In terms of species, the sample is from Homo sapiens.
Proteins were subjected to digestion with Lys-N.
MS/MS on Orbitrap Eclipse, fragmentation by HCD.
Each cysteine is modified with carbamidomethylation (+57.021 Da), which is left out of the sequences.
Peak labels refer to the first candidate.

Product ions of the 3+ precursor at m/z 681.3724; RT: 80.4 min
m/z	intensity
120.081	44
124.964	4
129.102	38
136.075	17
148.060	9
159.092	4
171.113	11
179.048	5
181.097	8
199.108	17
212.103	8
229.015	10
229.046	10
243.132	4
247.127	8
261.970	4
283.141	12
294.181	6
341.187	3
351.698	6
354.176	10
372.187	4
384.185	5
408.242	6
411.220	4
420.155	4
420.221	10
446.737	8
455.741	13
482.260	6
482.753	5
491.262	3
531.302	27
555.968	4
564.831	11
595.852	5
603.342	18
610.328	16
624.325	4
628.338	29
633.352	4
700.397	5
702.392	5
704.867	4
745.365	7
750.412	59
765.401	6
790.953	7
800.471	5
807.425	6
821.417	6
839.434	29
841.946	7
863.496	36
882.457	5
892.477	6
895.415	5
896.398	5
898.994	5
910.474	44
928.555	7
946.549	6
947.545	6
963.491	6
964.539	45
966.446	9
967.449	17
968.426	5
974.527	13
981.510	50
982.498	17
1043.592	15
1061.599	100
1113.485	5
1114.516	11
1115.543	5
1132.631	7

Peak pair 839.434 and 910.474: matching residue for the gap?
Measured gap 71.040 versus residue mass 71.037: a match to alanine (A).

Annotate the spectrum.
247.127 is y2 +LD, 603.342 is y5 +SRI, 750.412 is y6 +F, 863.496 is y7 +I, 964.539 is y8 +T, 1061.599 is y9 +P, 531.302 is y9++, 1132.631 is y10 +A, 628.338 is b6, 839.434 is b9 +PGG, 420.221 is b9++, 910.474 is b10 +A, 455.741 is b10++, 981.510 is b11 +A, 491.262 is b11++, 841.946 is b17++, 946.549 is y8-H2O, 1043.592 is y9-H2O, 610.328 is b6-H2O, 821.417 is b9-H2O, 411.220 is b9-H2O++, 892.477 is b10-H2O, 446.737 is b10-H2O++, 963.491 is b11-H2O, 482.260 is b11-H2O++, 482.753 is b11-NH3++, 171.113 is internal TP-CO, 181.097 is internal TP-H2O, 199.108 is internal TP, 212.103 is internal PGG, 283.141 is internal PGGA, 354.176 is internal PGGAA, 702.392 is internal PTIFSR, 120.081 is imm. F, 947.545 is y8-H2O iso1

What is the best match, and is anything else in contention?
- KAQQATPGGAAPTIFSRILD | 99%